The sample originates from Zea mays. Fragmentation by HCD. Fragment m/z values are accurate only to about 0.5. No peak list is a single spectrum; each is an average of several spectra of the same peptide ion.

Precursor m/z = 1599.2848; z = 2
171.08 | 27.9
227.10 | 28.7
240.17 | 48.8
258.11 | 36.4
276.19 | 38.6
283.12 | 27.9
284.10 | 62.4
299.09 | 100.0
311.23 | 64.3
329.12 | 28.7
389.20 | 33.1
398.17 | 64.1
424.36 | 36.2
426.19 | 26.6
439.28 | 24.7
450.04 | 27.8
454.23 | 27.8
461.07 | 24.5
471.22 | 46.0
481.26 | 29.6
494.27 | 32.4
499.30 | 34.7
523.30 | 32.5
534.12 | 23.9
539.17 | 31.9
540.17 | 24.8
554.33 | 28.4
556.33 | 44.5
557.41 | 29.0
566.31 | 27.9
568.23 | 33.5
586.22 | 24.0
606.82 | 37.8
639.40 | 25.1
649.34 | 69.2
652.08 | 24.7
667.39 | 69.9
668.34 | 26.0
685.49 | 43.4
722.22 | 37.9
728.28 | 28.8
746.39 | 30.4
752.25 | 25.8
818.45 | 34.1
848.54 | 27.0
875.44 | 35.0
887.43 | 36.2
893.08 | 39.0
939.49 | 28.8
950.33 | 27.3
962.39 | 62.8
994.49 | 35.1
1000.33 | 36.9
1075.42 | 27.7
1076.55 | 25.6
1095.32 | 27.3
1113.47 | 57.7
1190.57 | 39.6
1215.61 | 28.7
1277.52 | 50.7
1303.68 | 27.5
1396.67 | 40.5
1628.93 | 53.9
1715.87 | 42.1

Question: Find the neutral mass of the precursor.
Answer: Multiplying (m/z − 1.00728) by 2 gives a neutral mass of 3196.555 Da.

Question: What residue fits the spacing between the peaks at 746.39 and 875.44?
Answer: The gap amounts to 129.05; the matching residue is glutamate (E) at residue mass 129.04.

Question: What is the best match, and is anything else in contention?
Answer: GLQVTSVYEDGSVFSPEVLDLSEEDLIEK
Match confidence: 99%

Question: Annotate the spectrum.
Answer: 276.19: y(2); 389.20: y(3); 746.39: y(6); 875.44: y(7); 962.39: y(8); 1190.57: y(10); 1303.68: y(11); 1628.93: y(14); 1715.87: y(15); 171.08: b(2); 299.09: b(3); 398.17: b(4); 499.30: b(5); 586.22: b(6); 685.49: b(7); 848.54: b(8); 728.28: y(6)-H2O; 481.26: b(5)-H2O; 568.23: b(6)-H2O; 667.39: b(7)-H2O; 1075.42: y(9) or b(10)-NH3

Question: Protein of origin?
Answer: Large ribosomal subunit protein uL10 (RP-P0, O24573), residues 189 to 217.

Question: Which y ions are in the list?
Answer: y2, y3, y6, y7, y8, y10, y11, y14 and y15.

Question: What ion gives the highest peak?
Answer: m/z 299.09 is due to b(3), that is, the first 3 residues (GLQ), charge 1+.

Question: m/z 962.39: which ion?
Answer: The identity of the m/z 962.39 peak is y(8): the last 8 residues (SEEDLIEK), charge 1+.